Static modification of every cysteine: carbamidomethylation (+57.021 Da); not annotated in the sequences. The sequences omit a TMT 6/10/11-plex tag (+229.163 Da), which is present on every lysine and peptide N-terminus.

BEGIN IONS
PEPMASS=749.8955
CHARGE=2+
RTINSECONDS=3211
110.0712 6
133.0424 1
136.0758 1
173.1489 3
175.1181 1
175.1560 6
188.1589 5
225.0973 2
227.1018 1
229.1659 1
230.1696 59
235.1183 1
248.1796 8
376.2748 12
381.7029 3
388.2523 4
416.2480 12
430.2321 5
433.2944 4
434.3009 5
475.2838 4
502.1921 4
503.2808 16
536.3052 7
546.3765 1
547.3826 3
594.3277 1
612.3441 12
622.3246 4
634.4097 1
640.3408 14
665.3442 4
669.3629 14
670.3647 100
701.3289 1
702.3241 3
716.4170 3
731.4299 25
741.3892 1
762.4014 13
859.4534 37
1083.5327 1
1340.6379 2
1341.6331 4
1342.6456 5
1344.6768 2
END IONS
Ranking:
1. WSHPPECK (99%)
Molecular formula: C62[13C]8H105N15[15N]2O17S | Bonds covered: 7 of 7 | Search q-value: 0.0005 | Taxon: Felis catus | Residues whose order the peaks leave open: none
Explained peaks: 376.2748 [y1]; 536.3052 [y2]; 665.3442 [y3]; 762.4014 [y4]; 381.7029 [y4++]; 859.4534 [y5]; 430.2321 [y5++]; 1083.5327 [y7]; 416.2480 [b1]; 503.2808 [b2]; 640.3408 [b3]; 622.3246 [b3-H2O]; 388.2523 [a1]; 475.2838 [a2]; 612.3441 [a3]; 741.3892 [prec-NH3++]; 110.0712 [Imm-H]; 133.0424 [Imm-C(cam)]; 230.1696 [tag ion]

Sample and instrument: Origin (species): Felis catus. Sample conditions: material: serum. Protease used: trypsin. Mass spectrometer: Q Exactive.